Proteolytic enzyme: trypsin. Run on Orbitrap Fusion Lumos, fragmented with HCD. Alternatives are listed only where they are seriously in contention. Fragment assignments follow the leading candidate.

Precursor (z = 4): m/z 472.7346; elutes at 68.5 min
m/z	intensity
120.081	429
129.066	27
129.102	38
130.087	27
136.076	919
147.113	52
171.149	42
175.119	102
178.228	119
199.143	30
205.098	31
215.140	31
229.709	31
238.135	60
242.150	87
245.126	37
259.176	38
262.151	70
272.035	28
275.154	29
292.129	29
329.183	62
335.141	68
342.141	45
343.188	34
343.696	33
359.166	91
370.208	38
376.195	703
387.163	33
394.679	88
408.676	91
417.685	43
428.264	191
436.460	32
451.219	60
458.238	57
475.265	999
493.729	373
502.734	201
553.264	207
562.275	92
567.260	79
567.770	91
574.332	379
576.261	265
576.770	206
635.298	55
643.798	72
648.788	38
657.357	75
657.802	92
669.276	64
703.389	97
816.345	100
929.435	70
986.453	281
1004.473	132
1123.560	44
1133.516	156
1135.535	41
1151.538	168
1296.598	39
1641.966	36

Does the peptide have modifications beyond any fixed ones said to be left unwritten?
No, none to report.

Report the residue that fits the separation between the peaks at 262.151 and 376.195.
The distance between the peaks is 114.044, which fits the residue mass of asparagine (N), 114.043.

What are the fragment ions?
mz,ion
175.119,y1 +R
262.151,y2 +S
376.195,y3 +N
475.265,y4 +V
238.135,y4++
574.332,y5 +V
417.685,b7++
1004.473,b9 +LG
502.734,b9++
1151.538,b10 +F
576.261,b10++
657.802,b11++ +Y
245.126,y2-NH3
359.166,y3-NH3
458.238,y4-NH3
669.276,b6-H2O
335.141,b6-H2O++
816.345,b7-H2O
408.676,b7-H2O++
929.435,b8-H2O
986.453,b9-H2O
493.729,b9-H2O++
1133.516,b10-H2O
567.260,b10-H2O++
1296.598,b11-H2O
648.788,b11-H2O++
171.149,int(VV-CO)
199.143,int(VV)
205.098,int(GF)
120.081,imm F
136.076,imm Y

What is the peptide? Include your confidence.
EPAHHDFLGFYVVNSR (prob. 99%)

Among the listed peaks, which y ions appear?
y1, y2, y3, y4 and y5.

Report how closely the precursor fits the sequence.
Calc. m/z 472.7339, error +1.5 ppm.

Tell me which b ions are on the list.
b7, b9, b10 and b11.

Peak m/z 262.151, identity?
The peak at m/z 262.151 is the ion y2, which here means the last 2 residues (SR), charge 1+.